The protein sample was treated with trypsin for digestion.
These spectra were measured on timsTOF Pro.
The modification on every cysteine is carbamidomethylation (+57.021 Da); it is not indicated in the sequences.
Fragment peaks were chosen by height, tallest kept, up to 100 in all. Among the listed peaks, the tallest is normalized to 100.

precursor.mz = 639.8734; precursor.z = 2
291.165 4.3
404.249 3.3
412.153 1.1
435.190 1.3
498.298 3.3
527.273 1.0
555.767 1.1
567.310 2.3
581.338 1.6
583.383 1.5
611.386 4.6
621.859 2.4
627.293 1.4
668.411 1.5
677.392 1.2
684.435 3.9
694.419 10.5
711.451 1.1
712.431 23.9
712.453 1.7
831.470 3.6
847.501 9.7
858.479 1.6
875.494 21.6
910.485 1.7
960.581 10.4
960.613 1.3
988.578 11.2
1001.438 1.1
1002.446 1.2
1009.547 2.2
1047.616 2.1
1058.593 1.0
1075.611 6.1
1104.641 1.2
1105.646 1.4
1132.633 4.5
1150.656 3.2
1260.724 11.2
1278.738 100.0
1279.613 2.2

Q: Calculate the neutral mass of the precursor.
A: That works out to 1277.732 Da: (m/z − 1.00728) × 2.

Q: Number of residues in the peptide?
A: 11 residues.

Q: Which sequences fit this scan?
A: LRVEITYLSGK, 99%

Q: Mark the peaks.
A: 291.165 is y3 | 404.249 is y4 | 567.310 is y5 | 910.485 is y8 | 1009.547 is y9 | 498.298 is b4 | 611.386 is b5 | 712.431 is b6 | 875.494 is b7 | 988.578 is b8 | 1075.611 is b9 | 1132.633 is b10 | 694.419 is b6-H2O | 1058.593 is b9-NH3 | 684.435 is a6 | 847.501 is a7 | 960.581 is a8 | 1047.616 is a9 | 1104.641 is a10 | 1278.738 is precursor | 1105.646 is a10 M+1